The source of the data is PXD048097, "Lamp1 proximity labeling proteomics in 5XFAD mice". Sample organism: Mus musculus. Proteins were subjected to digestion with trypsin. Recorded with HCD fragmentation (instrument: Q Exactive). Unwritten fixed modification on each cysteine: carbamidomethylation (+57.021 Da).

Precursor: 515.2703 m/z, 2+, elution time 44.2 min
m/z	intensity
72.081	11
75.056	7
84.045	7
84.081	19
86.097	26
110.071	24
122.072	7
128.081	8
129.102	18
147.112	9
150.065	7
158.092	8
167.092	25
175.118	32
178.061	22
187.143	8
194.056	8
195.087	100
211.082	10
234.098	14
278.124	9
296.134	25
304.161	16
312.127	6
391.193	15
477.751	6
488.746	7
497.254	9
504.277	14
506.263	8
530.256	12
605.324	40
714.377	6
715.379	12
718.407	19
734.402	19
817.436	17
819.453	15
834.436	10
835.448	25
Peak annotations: nothing assigned
First choice: not identified
Neutral mass: 1028.526 Da